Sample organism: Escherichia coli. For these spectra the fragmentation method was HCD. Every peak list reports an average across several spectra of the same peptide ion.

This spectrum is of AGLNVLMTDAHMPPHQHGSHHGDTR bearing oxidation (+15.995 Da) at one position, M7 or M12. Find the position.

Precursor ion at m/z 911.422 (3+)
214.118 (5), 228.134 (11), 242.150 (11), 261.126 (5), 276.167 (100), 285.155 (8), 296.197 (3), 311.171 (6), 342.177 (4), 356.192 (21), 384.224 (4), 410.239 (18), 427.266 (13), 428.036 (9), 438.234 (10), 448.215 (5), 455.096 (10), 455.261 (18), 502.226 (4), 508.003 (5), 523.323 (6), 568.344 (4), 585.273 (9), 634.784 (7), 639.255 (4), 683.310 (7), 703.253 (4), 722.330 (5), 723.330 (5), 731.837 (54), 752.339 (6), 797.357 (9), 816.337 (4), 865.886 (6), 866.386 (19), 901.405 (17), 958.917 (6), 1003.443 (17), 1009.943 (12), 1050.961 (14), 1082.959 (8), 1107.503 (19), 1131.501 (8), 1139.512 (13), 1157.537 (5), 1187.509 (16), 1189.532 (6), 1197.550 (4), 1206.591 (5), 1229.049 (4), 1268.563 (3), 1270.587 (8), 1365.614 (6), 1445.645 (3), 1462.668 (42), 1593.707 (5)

Looking at y14^2 at 797.357, y16^2 at 901.405 and y17^2 at 958.917, the match is with M7, not with M12. AGLNVLM(ox)TDAHMPPHQHGSHHGDTR, modified at M7.

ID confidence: secure
Annotated peaks:
276.167	y2
448.215	y4
585.273	y5
722.330	y6
866.386	y8
1003.443	y9
502.226	y9^2
1131.501	y10
1268.563	y11
634.784	y11^2
1365.614	y12
683.310	y12^2
1462.668	y13
731.837	y13^2
1593.707	y14
797.357	y14^2
865.886	y15^2
901.405	y16^2
958.917	y17^2
1082.959	y19^2
242.150	b3
356.192	b4
455.261	b5
568.344	b6
1270.587	b12
1229.049	b23^2
1445.645	y13-17
723.330	y13-17^2
1050.961	y19-64^2
438.234	b5-17
1206.591	b12-64
427.266	a5
214.118	internal NV
228.134	internal LN
261.126	internal LM(ox)
285.155	internal GLN
384.224	internal GLNV